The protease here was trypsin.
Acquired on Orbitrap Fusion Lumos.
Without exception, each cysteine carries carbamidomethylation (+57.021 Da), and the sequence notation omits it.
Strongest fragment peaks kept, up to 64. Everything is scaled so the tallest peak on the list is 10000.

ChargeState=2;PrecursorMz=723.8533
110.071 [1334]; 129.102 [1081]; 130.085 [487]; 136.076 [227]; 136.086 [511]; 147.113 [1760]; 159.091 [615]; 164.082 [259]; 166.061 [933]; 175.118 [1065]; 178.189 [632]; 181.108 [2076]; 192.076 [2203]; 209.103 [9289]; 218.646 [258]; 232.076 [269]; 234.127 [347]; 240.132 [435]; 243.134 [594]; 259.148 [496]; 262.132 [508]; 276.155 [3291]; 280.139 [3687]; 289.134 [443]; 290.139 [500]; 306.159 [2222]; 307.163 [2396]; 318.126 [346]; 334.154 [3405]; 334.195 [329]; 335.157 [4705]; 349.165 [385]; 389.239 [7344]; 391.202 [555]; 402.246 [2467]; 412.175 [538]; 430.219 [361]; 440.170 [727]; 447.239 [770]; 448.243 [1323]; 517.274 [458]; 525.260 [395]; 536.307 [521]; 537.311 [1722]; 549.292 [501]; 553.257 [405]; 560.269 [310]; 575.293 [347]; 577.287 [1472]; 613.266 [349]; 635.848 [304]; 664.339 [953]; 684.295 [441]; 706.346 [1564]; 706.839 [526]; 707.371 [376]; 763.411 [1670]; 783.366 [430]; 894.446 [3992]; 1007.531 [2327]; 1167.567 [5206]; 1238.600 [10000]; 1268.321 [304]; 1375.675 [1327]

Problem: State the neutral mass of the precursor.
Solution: Neutral mass: 1445.692 Da; formula: (m/z − 1.00728) × 2.

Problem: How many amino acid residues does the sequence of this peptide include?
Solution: Its length is 12 residues.

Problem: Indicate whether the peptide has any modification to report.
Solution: None.

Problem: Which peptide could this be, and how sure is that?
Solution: AHACIMVFDVQR
Match confidence: 0.99
Alternatives: none

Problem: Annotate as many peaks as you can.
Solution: 110.07 -> immonium H, 175.12 -> y1, 181.11 -> a2, 209.10 -> b2, 232.08 -> int. AC, 262.13 -> b3-H2O, 280.14 -> b3, 402.25 -> y3, 412.18 -> a4, 440.17 -> b4, 517.27 -> y4, 525.26 -> a5, 553.26 -> b5, 664.34 -> y5, 684.30 -> b6, 763.41 -> y6, 783.37 -> b7, 894.45 -> y7, 1007.53 -> y8, 1167.57 -> y9, 1238.60 -> y10, 1375.68 -> y11